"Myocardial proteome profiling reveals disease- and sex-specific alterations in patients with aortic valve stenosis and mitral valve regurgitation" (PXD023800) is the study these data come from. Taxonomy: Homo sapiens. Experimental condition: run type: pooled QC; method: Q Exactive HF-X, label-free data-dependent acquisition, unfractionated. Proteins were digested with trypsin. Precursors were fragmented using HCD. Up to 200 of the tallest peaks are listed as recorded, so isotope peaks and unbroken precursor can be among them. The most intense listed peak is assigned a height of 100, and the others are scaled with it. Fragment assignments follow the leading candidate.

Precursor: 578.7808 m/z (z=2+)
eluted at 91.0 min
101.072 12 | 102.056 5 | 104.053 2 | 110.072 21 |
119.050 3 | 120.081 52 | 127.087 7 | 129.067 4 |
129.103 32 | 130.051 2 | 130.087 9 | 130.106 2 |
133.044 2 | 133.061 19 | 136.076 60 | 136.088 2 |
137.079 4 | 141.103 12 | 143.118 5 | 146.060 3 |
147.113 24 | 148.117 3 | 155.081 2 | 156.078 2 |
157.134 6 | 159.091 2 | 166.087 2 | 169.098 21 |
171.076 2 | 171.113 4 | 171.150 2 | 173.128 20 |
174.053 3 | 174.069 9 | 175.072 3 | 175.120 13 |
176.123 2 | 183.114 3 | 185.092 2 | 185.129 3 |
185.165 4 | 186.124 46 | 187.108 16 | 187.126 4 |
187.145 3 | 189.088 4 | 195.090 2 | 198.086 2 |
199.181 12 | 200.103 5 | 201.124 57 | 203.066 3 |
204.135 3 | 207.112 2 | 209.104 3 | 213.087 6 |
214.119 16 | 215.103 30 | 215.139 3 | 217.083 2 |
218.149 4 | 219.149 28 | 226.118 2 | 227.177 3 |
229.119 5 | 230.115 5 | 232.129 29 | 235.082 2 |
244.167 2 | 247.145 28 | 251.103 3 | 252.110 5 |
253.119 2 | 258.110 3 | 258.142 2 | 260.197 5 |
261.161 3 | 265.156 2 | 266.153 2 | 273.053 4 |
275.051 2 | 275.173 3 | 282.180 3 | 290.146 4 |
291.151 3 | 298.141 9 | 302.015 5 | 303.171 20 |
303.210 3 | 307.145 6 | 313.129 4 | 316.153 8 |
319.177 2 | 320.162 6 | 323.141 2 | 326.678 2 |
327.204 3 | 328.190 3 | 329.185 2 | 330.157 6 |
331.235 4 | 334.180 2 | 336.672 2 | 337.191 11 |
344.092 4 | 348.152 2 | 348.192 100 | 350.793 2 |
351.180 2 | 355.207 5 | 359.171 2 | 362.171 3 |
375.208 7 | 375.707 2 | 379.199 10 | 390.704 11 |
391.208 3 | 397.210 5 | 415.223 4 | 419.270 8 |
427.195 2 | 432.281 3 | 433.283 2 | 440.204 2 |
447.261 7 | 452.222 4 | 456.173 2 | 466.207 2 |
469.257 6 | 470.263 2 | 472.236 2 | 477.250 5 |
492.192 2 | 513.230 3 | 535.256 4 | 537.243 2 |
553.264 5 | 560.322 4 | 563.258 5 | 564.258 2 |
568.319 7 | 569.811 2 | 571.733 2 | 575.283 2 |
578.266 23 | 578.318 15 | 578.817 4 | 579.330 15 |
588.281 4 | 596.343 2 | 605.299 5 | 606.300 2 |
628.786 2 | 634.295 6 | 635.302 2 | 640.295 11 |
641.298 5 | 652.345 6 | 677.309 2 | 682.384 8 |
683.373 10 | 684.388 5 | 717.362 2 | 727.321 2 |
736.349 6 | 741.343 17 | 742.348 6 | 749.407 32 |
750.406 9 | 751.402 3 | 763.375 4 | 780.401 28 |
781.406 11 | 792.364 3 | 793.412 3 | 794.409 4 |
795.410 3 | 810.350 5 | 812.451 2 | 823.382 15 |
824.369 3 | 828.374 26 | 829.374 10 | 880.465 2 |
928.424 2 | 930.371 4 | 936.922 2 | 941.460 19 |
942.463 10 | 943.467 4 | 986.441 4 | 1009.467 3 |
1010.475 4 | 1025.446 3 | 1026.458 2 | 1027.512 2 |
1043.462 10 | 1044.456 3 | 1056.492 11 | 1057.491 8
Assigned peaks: 147.113 (y1), 307.145 (y2), 477.250 (y4), 736.349 (y6), 823.382 (y7), 986.441 (y8), 1043.462 (y9), 171.113 (b2), 334.180 (b3), 129.103 (y1-H2O), 130.087 (y1-NH3), 588.281 (y5-NH3), 1025.446 (y9-H2O), 513.230 (y9-H2O 2+), 143.118 (a2), 101.072 (Q immonium), 104.053 (M immonium), 133.044 (C(cam) immonium), 136.076 (Y immonium), 130.106 (y1-H2O M+1), 137.079 (Y immonium M+1), 148.117 (y1 M+1), 1026.458 (y9-H2O M+1)
Peptide: LGYSMQGLC[Carbamidomethyl]K - strong, 90%
PTMs: carbamidomethylation on C9
Elemental formula: C49H81N13O15S2
Mass error: +4.7 ppm
Explained intensity: 14%
Bond coverage: 7 of 9
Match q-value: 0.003
Order taken from the database: M5-Q6, G7-L8